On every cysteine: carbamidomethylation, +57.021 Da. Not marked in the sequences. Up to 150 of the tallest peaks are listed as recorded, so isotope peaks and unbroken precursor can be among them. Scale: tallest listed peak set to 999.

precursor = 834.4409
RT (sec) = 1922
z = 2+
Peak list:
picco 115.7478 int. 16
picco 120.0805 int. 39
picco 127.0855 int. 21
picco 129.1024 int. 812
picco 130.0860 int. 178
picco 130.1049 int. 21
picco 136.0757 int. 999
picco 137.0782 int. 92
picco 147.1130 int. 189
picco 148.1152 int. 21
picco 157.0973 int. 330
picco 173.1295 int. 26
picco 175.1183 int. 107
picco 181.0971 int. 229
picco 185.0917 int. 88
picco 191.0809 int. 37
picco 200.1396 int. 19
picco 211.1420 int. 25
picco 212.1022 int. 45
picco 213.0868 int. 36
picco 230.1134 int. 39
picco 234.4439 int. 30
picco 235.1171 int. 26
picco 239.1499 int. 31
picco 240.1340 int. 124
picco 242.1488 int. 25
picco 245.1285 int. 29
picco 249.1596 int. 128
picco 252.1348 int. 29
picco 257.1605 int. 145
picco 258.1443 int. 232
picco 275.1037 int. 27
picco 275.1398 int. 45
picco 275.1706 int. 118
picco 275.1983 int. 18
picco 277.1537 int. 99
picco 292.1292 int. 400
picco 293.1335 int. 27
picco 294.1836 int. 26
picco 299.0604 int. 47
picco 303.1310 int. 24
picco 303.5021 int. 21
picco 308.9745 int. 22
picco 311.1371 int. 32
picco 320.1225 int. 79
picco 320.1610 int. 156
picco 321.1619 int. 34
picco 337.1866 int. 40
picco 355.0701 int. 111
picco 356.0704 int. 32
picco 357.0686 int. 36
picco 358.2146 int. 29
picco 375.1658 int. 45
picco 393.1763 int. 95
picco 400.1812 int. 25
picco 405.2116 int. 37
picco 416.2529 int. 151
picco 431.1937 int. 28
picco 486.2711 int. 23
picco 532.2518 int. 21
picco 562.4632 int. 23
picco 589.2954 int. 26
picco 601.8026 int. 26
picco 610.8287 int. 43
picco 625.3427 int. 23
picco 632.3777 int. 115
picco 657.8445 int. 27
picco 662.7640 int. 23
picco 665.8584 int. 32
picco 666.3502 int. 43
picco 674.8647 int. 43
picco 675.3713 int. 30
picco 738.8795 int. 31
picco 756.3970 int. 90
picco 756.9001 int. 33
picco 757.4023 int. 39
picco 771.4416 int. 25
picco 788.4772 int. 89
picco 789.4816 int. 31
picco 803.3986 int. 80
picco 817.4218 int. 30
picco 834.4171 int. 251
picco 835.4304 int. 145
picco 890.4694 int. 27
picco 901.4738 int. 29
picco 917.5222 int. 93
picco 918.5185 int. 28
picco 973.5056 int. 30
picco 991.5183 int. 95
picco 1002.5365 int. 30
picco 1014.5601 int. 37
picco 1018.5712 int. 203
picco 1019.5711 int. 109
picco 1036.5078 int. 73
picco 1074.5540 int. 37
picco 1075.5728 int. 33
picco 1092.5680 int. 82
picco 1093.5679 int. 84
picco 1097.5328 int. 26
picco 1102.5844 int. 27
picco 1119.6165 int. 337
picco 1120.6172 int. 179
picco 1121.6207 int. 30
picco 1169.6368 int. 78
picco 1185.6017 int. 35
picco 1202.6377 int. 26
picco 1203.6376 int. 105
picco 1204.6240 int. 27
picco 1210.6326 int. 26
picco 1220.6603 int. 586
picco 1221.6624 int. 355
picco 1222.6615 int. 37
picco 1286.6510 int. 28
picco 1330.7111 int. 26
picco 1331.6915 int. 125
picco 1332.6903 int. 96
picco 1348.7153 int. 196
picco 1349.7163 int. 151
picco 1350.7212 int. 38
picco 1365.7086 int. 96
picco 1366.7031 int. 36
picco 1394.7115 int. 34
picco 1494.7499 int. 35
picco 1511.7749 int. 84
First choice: [Carbamyl]-IYQTTTERPFIQK (confidence 0.99)
Molecular formula: C75H118N20O23
Share of listed intensity explained: 68%
Bonds covered: 10 of 12
Protein: Autophagy protein 5 (ATG5, Q9H1Y0)
Order taken from the database: P9-I11
Peak assignments:
ion	m/z
Y immonium	136.0757
a1	129.1024
y10	1220.6603
internal YQ	292.1292
y10 isotope	1221.6624
y9	1119.6165
b1	157.0973
y2-NH3	258.1443
y8	1018.5712
y11	1348.7153
y1	147.1130
y9 isotope	1120.6172
y1-NH3	130.0860
b2	320.1610
y11 isotope	1349.7163
y2-H2O	257.1605
y11-NH3	1331.6915
y2	275.1706
y5	632.3777
y8 isotope	1019.5711
y10-NH3	1203.6376
y11-NH3 isotope	1332.6903
internal YQT	393.1763
y7	917.5222
Y immonium isotope	137.0782
y12++	756.3970
y6	788.4772
y12	1511.7749
b8	1036.5078
internal YQT-H2O	375.1658
internal QT-H2O	212.1022
y11-NH3++	666.3502
y11++	674.8647
F immonium	120.0805
internal QT	230.1134
y12++ 2nd isotope	757.4023
y11 2nd isotope	1350.7212
y10 2nd isotope	1222.6615
y12-NH3	1494.7499
b2 isotope	321.1619
y12++ isotope	756.9001
y11-H2O++	665.8584
y6 isotope	789.4816
y11++ isotope	675.3713
y9 2nd isotope	1121.6207
internal PFI	358.2146
internal PF	245.1285
b3-NH3	431.1937
y7 isotope	918.5185
internal YQ isotope	293.1335
y9-NH3	1102.5844
y11-H2O	1330.7111
internal IQ	242.1488
internal PFIQ	486.2711
y1 isotope	148.1152
a1 isotope	130.1049

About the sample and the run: Source species: Homo sapiens. Recorded for this sample: material: lung tissue; clinical group: lung squamous cell carcinoma tumor; method: label-free LC-MS/MS, Q Exactive, basic reversed-phase fractionation; fraction: bRPLC fraction 07. The proteins were cleaved with trypsin. These are HCD spectra.